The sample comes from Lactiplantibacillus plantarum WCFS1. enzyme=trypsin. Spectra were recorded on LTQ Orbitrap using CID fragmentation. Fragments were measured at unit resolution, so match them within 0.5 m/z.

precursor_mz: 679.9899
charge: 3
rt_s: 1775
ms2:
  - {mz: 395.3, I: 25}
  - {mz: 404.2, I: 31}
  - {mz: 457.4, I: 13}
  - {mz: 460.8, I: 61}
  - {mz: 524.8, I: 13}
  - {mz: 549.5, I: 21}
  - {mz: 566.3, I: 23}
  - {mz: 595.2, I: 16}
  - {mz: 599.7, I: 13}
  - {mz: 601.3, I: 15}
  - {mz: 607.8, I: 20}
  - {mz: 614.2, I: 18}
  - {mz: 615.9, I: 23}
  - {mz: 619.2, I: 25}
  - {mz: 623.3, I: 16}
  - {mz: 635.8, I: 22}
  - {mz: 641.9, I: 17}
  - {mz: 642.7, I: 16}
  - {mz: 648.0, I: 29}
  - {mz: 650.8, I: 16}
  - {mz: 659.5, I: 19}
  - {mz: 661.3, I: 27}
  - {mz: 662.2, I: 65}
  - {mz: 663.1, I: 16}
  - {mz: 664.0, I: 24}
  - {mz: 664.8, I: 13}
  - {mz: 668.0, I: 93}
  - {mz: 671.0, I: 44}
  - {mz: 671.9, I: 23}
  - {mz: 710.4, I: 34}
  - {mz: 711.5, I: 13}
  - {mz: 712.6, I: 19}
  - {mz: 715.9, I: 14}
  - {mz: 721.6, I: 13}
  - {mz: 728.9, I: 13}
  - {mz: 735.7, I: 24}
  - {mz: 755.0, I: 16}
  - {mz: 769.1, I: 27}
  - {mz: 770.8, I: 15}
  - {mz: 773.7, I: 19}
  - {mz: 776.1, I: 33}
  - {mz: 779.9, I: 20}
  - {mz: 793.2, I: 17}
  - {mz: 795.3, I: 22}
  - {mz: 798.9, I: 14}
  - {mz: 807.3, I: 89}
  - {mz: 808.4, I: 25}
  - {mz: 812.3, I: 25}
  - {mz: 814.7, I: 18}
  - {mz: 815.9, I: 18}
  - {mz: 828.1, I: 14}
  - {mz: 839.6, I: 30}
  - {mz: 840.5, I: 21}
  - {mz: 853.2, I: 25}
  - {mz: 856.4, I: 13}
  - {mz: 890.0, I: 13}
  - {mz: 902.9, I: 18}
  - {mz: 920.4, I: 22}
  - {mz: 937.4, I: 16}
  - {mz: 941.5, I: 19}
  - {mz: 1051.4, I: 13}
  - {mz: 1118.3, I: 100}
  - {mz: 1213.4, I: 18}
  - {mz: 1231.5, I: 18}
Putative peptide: QTANWTESAELPTM(ox)DISK (prob. 90%)
Chemical formula: C86H136N22O33S; Calculated mass: 2036.9361 Da; Mass error: +5.8 ppm; Bond coverage: 6 of 17; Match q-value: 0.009; Order taken from the database: Q1-N4, T6-E10, T13-I16, S17-K18
Ions assigned:
mz,ion
710.4,y6
807.3,y7
404.2,y7 2+
920.4,y8
460.8,y8 2+
812.3,y14 2+
601.3,b5
1118.3,b10
1231.5,b11
902.9,b16 2+
711.5,y6 isotope
808.4,y7 isotope